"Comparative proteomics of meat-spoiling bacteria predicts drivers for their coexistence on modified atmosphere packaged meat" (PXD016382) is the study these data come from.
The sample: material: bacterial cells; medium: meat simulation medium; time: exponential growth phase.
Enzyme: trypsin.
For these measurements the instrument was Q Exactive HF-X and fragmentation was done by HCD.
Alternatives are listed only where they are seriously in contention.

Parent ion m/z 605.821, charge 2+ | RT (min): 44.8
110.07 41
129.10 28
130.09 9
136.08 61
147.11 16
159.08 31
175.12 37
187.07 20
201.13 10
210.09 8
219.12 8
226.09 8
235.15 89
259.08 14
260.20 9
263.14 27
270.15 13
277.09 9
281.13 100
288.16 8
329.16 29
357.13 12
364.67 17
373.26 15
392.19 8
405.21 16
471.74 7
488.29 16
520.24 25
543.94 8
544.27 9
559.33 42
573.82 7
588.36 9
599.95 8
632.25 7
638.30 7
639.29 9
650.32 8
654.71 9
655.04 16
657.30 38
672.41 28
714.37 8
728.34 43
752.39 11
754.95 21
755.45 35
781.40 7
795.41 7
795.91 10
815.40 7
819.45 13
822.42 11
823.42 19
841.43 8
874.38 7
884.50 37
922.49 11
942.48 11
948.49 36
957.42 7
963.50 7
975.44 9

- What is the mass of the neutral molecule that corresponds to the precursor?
  That works out to 1209.627 Da: (m/z − 1.00728) × 2.

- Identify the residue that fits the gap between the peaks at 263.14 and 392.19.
  The gap is 129.05, which matches glutamate (E), residue mass 129.04.

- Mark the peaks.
    175.12 y1
  373.26 y3
  488.29 y4
  559.33 y5
  672.41 y6
  819.45 y7
  948.49 y8
  263.14 b2
  392.19 b3
  755.45 y7-64
  884.50 y8-64
  235.15 a2
  136.08 immonium Y

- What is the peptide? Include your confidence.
  YVEM[Oxidation]IADVVR - 0.99